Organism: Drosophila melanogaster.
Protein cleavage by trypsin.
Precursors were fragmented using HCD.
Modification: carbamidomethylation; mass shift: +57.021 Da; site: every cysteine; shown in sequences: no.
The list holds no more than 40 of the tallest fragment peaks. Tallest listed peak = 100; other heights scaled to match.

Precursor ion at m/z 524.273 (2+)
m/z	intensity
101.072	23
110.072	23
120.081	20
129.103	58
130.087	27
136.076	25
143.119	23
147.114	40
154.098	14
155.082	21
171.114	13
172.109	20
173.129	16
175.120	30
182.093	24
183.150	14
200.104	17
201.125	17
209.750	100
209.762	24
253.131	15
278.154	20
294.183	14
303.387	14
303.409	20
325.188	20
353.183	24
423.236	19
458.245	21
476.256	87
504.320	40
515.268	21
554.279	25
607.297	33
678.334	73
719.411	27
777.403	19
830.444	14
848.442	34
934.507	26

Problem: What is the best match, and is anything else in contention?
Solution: QAAVAMPTMK
P(correct): 99%
Alternatives: none found

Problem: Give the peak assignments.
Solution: 101.072 = a1, 129.103 = y1-H2O, 130.087 = y1-NH3, 143.119 = int AV-CO, 147.114 = y1, 171.114 = int AV, 172.109 = a2, 182.093 = b2-H2O, 200.104 = b2, 253.131 = b3-H2O, 278.154 = y2, 353.183 = b4-NH3, 423.236 = b5-H2O, 458.245 = y4-H2O, 476.256 = y4, 515.268 = precursor-H2O(2+), 554.279 = b6-H2O, 607.297 = y5, 678.334 = y6, 777.403 = y7, 848.442 = y8